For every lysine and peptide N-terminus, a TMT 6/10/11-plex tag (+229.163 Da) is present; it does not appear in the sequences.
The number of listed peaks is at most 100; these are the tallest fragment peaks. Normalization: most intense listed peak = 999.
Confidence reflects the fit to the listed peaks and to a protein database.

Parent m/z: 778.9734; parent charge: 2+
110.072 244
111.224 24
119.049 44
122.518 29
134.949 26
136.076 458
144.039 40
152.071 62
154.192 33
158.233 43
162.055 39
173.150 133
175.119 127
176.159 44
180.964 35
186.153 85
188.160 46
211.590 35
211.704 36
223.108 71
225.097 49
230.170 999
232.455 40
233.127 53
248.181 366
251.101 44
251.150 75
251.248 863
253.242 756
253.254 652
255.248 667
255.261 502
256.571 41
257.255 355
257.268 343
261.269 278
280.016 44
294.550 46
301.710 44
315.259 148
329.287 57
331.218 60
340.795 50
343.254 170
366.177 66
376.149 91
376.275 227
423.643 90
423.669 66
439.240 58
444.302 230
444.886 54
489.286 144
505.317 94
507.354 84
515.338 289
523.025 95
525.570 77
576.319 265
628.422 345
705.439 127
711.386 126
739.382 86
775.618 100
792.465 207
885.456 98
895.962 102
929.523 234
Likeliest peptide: LTALHSSIEK (high)
Modified residues: only the fixed ones; Calculated monoisotopic mass: 1555.9339 Da; Precursor mass error: -1.1 ppm; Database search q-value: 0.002
Annotated peaks: y1+ (376.275), y2+ (505.317), y4+ (705.439), y5+ (792.465), y6+ (929.523), b1+ (343.254), b2+ (444.302), b3+ (515.338), b4+ (628.422), a1+ (315.259), imm. H (110.072), tag ion (230.170)

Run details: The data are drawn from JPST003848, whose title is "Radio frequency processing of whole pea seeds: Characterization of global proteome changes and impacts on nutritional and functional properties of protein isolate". Material from Lathyrus oleraceus subsp. oleraceus was analysed. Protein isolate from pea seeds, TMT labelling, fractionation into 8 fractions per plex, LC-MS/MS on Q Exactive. Conditions of this sample: material: seed protein isolate. The protease here was trypsin. The mass spectrometer was Q Exactive.